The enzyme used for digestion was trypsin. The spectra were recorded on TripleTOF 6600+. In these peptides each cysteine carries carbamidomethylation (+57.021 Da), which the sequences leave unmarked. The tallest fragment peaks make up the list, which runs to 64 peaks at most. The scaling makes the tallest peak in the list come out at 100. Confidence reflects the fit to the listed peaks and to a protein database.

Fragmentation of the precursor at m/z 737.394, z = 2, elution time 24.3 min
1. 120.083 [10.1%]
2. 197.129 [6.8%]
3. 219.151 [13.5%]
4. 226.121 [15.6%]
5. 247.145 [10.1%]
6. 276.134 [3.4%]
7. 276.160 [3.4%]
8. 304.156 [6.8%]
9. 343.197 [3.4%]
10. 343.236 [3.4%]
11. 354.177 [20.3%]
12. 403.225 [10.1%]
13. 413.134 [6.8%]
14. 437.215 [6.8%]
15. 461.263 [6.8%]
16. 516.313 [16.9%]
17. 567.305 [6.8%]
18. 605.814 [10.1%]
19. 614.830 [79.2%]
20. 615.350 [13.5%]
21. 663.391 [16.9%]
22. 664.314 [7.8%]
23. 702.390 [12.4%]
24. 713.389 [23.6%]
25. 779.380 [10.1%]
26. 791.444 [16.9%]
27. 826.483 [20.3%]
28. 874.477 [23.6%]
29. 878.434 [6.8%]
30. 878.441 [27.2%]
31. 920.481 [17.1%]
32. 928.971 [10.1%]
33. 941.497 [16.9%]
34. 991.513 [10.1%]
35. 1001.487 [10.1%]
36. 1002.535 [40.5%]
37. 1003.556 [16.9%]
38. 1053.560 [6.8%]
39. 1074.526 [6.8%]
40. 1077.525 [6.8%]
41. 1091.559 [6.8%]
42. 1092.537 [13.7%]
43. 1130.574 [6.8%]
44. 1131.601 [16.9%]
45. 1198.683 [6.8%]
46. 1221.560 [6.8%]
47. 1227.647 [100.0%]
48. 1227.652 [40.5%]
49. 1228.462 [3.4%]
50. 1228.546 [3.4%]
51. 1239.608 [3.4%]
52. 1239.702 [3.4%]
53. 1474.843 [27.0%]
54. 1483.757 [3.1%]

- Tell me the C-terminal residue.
  Arginine, i.e. R.

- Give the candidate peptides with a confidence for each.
  FVPQQTAWIVER
Reliability: 0.99
Alternative assignments: n/a

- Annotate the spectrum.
  120.08 -> F immonium, 219.15 -> a2+, 247.15 -> b2+, 304.16 -> y2+, 354.18 -> internal PQQ, 403.23 -> y3+, 516.31 -> y4+, 605.81 -> y10-NH3++, 702.39 -> y5+, 874.48 -> y7+, 1002.54 -> y8+, 1053.56 -> b9-H2O+, 1130.57 -> y9+, 1227.65 -> y10+